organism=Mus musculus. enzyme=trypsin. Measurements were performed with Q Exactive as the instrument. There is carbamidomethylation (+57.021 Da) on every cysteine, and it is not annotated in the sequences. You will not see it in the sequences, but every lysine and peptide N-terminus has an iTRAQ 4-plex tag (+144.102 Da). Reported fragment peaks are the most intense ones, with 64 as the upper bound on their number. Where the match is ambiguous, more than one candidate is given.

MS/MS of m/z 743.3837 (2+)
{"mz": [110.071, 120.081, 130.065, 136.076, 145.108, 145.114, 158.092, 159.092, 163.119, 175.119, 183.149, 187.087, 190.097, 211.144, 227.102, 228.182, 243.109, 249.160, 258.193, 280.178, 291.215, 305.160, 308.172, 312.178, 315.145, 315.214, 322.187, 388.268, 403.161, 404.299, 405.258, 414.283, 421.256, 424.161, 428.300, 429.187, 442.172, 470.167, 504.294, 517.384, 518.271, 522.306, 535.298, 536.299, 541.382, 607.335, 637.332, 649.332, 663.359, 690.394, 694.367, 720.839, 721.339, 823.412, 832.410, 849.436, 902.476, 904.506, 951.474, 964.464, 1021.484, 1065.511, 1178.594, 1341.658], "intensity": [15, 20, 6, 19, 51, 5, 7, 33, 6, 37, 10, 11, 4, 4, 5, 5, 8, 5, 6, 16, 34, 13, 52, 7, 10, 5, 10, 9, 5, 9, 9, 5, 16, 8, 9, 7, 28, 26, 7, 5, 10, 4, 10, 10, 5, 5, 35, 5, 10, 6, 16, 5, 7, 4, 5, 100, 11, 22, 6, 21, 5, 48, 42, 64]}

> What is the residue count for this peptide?
10 amino acid residues.

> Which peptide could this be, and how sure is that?
YITDWQNVFR [99%]

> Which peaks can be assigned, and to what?
849.436	y6
308.172	b1
145.108	whole tag
1065.511	b7
1178.594	y9
175.119	y1
637.332	b4
159.092	W immonium
964.464	y7
120.081	F immonium
136.076	Y immonium
280.178	a1
421.256	b2
305.160	y2-NH3
663.359	y5
322.187	y2
315.145	WQ internal
535.298	y4
518.271	y4-NH3
243.109	QN internal
158.092	y1-NH3
429.187	WQN internal
504.294	b3-H2O
951.474	b6
403.161	TDW internal
832.410	y6-NH3
522.306	b3
823.412	b5

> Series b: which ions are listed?
b1, b2, b3, b4, b5, b6 and b7.

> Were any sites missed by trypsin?
It has none.

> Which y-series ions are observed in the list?
y1, y2, y4, y5, y6, y7 and y9.

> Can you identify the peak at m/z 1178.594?
m/z 1178.594 is y9: the last 9 residues (ITDWQNVFR), charge 1+.